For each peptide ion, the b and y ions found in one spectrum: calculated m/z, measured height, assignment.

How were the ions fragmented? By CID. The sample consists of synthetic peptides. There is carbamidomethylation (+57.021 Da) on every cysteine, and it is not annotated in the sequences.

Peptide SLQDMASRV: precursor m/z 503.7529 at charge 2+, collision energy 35
201.1234 -> I=90 = b2+,
274.1874 -> I=70 = y2+,
329.1819 -> I=50 = b3+,
361.2194 -> I=210 = y3+,
403.6949 -> I=580 = y7++,
432.2565 -> I=330 = y4+,
444.2089 -> I=70 = b4+,
445.2134 -> I=1000 = b8++,
460.2369 -> I=20 = y8++,
563.2970 -> I=100 = y5+,
575.2494 -> I=110 = b5+,
646.2865 -> I=90 = b6+,
678.3239 -> I=320 = y6+,
733.3185 -> I=30 = b7+,
806.3825 -> I=250 = y7+,
889.4196 -> I=120 = b8+

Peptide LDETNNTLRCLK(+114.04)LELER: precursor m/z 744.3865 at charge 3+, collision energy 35
229.1183 -> I=60 = b2+,
304.1616 -> I=50 = y2+,
330.1898 -> I=20 = y5++,
358.1609 -> I=60 = b3+,
417.2456 -> I=170 = y3+,
459.2086 -> I=50 = b4+,
507.8008 -> I=30 = y7++,
529.2673 -> I=60 = b9++,
546.2882 -> I=310 = y4+,
573.2515 -> I=50 = b5+,
587.8161 -> I=70 = y8++,
609.2826 -> I=100 = b10++,
659.3723 -> I=720 = y5+,
665.8246 -> I=500 = b11++,
687.2944 -> I=140 = b6+,
722.4086 -> I=340 = y10++,
772.9325 -> I=220 = y11++,
786.8936 -> I=240 = b12++,
788.3421 -> I=70 = b7+,
829.9540 -> I=470 = y12++,
843.4356 -> I=130 = b13++,
886.9754 -> I=430 = y13++,
901.5101 -> I=330 = y6+,
907.9569 -> I=160 = b14++,
937.4993 -> I=1000 = y14++,
964.4989 -> I=130 = b15++,
1002.0206 -> I=460 = y15++,
1014.5942 -> I=50 = y7+,
1029.0203 -> I=100 = b16++,
1057.5272 -> I=100 = b9+,
1059.5341 -> I=570 = y16++,
1174.6249 -> I=50 = y8+,
1217.5579 -> I=30 = b10+,
1330.7260 -> I=90 = y9+

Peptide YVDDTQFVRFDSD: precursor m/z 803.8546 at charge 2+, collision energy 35
263.1390 -> I=70 = b2+,
336.1038 -> I=10 = y3+,
378.1660 -> I=40 = b3+,
483.1722 -> I=110 = y4+,
493.1929 -> I=70 = b4+,
557.7618 -> I=20 = y9++,
562.7722 -> I=70 = b9++,
594.2406 -> I=100 = b5+,
636.3064 -> I=10 = b10++,
639.2733 -> I=1000 = y5+,
672.7888 -> I=20 = y11++,
693.8199 -> I=480 = b11++,
722.2991 -> I=160 = b6+,
737.3359 -> I=450 = b12++,
738.3417 -> I=330 = y6+,
869.3676 -> I=160 = b7+,
885.4101 -> I=300 = y7+,
968.4360 -> I=430 = b8+,
1013.4687 -> I=130 = y8+,
1114.5164 -> I=120 = y9+,
1124.5371 -> I=450 = b9+,
1229.5433 -> I=60 = y10+,
1271.6055 -> I=130 = b10+,
1344.5702 -> I=310 = y11+,
1386.6324 -> I=120 = b11+

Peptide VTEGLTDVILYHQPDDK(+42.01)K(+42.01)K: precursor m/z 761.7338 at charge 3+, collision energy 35
387.1874 -> I=10 = b4+,
487.3239 -> I=10 = y3+,
500.2715 -> I=50 = b5+,
540.2776 -> I=40 = y8++,
601.3192 -> I=10 = b6+,
602.3508 -> I=20 = y4+,
621.8093 -> I=50 = y9++,
678.3513 -> I=160 = y10++,
716.3461 -> I=20 = b7+,
717.3777 -> I=30 = y5+,
734.8934 -> I=170 = y11++,
735.3854 -> I=20 = b13++,
784.4276 -> I=80 = y12++,
814.4305 -> I=50 = y6+,
815.4146 -> I=40 = b8+,
841.9410 -> I=200 = y13++,
892.4649 -> I=640 = y14++,
928.4986 -> I=30 = b9+,
942.4891 -> I=10 = y7+,
949.0069 -> I=130 = y15++,
977.5176 -> I=520 = y16++,
1042.0389 -> I=1000 = y17++,
1092.5627 -> I=160 = y18++

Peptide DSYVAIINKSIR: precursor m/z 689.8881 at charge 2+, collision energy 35
288.2030 -> I=50 = y2+,
366.1296 -> I=170 = b3+,
375.2350 -> I=140 = y3+,
422.2742 -> I=50 = y7++,
457.7927 -> I=140 = y8++,
465.1980 -> I=130 = b4+,
502.7742 -> I=10 = b9++,
503.3300 -> I=120 = y4+,
507.3269 -> I=260 = y9++,
536.2351 -> I=260 = b5+,
546.2902 -> I=20 = b10++,
588.8586 -> I=270 = y10++,
602.8323 -> I=40 = b11++,
617.3729 -> I=410 = y5+,
632.3746 -> I=260 = y11++,
649.3192 -> I=210 = b6+,
730.4570 -> I=730 = y6+,
762.4033 -> I=50 = b7+,
843.5411 -> I=540 = y7+,
876.4462 -> I=40 = b8+,
914.5782 -> I=1000 = y8+,
1004.5411 -> I=20 = b9+,
1013.6466 -> I=140 = y9+,
1091.5731 -> I=30 = b10+,
1176.7100 -> I=20 = y10+,
1204.6572 -> I=40 = b11+

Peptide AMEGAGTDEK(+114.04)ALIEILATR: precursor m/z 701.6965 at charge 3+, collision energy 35
203.0849 -> I=20 = b2+,
276.1666 -> I=350 = y2+,
287.1896 -> I=10 = y5++,
332.1275 -> I=90 = b3+,
347.2037 -> I=1000 = y3+,
351.7109 -> I=10 = y6++,
389.1489 -> I=50 = b4+,
408.2529 -> I=100 = y7++,
460.2878 -> I=940 = y4+,
464.7949 -> I=40 = y8++,
500.3135 -> I=110 = y9++,
517.2075 -> I=110 = b6+,
552.7349 -> I=50 = b10++,
573.3719 -> I=770 = y5+,
588.2535 -> I=180 = b11++,
618.2552 -> I=130 = b7+,
621.3824 -> I=70 = y10++,
644.7955 -> I=760 = b12++,
685.9037 -> I=120 = y11++,
702.4145 -> I=10 = y6+,
743.4172 -> I=150 = y12++,
765.8589 -> I=650 = b14++,
793.9410 -> I=140 = y13++,
815.4985 -> I=650 = y7+,
822.4518 -> I=910 = y14++,
857.9703 -> I=200 = y15++,
862.3247 -> I=80 = b9+,
878.9429 -> I=870 = b16++,
886.4811 -> I=580 = y16++,
914.4615 -> I=840 = b17++,
928.5826 -> I=130 = y8+,
951.0024 -> I=830 = y17++,
964.9854 -> I=290 = b18++,
999.6197 -> I=60 = y9+,
1016.5226 -> I=10 = y18++,
1104.4626 -> I=110 = b10+,
1175.4998 -> I=90 = b11+,
1288.5837 -> I=120 = b12+,
1401.6678 -> I=30 = b13+

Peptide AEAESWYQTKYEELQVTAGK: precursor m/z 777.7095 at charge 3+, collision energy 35
272.1241 -> I=40 = b3+,
275.1714 -> I=120 = y3+,
358.7187 -> I=20 = y7++,
376.2191 -> I=10 = y4+,
401.1667 -> I=50 = b4+,
423.2400 -> I=20 = y8++,
475.2875 -> I=270 = y5+,
487.7613 -> I=20 = y9++,
488.1987 -> I=10 = b5+,
569.2930 -> I=110 = y10++,
597.7749 -> I=100 = b10++,
603.3461 -> I=270 = y6+,
633.3405 -> I=30 = y11++,
674.2780 -> I=60 = b6+,
679.3066 -> I=100 = b11++,
683.8643 -> I=50 = y12++,
716.4301 -> I=270 = y7+,
743.8279 -> I=140 = b12++,
747.8936 -> I=200 = y13++,
808.3492 -> I=120 = b13++,
829.4252 -> I=30 = y14++,
837.3414 -> I=20 = b7+,
845.4727 -> I=300 = y8+,
864.8912 -> I=90 = b14++,
922.4649 -> I=50 = y15++,
928.9205 -> I=160 = b15++,
965.4000 -> I=50 = b8+,
965.9809 -> I=220 = y16++,
974.5153 -> I=260 = y9+,
978.4547 -> I=30 = b16++,
1028.9785 -> I=90 = b17++,
1030.5022 -> I=290 = y17++,
1064.4971 -> I=240 = b18++,
1066.0208 -> I=400 = y18++,
1066.4476 -> I=1000 = b9+,
1093.0078 -> I=50 = b19++,
1130.5420 -> I=20 = y19++,
1137.5786 -> I=260 = y10+,
1194.5426 -> I=80 = b10+,
1265.6736 -> I=10 = y11+,
1357.6060 -> I=20 = b11+,
1486.6486 -> I=20 = b12+